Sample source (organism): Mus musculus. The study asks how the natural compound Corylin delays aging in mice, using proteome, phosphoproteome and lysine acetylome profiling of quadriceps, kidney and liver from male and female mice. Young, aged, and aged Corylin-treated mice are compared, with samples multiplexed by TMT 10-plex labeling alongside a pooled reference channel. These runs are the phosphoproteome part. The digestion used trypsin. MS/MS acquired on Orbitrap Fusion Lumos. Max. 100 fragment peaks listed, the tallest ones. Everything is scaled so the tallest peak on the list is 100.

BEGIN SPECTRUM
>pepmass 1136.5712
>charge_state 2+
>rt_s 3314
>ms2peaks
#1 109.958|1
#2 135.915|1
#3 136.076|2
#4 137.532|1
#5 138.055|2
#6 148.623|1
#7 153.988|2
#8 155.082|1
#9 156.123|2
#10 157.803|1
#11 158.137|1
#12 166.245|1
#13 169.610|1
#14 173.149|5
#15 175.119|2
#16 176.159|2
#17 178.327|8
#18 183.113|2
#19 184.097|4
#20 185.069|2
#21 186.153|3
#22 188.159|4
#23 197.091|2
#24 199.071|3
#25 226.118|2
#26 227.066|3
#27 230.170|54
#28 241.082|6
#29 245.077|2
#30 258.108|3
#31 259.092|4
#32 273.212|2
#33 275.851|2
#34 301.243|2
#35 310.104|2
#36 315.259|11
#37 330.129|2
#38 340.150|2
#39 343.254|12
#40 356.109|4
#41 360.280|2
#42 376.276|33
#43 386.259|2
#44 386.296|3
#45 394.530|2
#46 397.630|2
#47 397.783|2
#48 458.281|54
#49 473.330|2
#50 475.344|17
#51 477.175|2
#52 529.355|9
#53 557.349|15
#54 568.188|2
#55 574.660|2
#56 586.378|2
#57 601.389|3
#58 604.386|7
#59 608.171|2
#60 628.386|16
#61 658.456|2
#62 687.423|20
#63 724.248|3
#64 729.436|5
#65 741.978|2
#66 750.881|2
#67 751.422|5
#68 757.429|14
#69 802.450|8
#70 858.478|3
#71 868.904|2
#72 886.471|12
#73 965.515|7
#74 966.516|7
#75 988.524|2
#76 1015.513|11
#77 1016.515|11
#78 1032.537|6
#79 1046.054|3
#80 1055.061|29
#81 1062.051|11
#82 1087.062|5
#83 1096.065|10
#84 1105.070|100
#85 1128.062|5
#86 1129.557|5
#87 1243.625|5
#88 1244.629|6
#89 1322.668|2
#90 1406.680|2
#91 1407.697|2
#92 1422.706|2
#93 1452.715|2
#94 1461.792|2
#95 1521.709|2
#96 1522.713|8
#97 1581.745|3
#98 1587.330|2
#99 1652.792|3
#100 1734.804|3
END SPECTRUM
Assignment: (+229.16)-IDVAEEEK(+100.02)YDM(+15.99)EVK(+229.16)
Assignment confidence: 90%
Mods: a TMT 6/10/11-plex tag on the N-terminus, succinylation on K8, oxidation on M11 and a TMT 6/10/11-plex tag on K14 | Share of listed intensity explained: 53% | Cleavages seen: 13 of 13 | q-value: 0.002 | Protein: Troponin I, fast skeletal muscle (Tnni2, P13412) | Location: 72-85 | Protein's organism: Mus musculus | Measured neutral mass: 2271.128 Da | Order taken from the database: none
Peaks accounted for: 136.08 = imm. Y, 230.17 = tag ion, 315.26 = a1+, 330.13 = internal-AEE, 343.25 = b1+, 376.28 = y1+, 458.28 = b2+, 475.34 = y2+, 529.36 = a3+, 557.35 = b3+, 586.38 = y3-H2O+, 604.39 = y3+, 628.39 = b4+, 687.42 = y4-CH4SO+, 729.44 = a5+, 751.42 = y4+, 757.43 = b5+, 802.45 = y5-CH4SO+, 858.48 = a6+, 886.47 = b6+, 965.52 = y6-CH4SO+, 966.52 = y6-CH4SO+ isotope, 1015.51 = b7+, 1016.52 = b7+ isotope, 1128.06 = precursor-NH3++, 1243.63 = b8+, 1244.63 = b8+ isotope, 1322.67 = y8-CH4SO+, 1406.68 = b9+, 1521.71 = b10+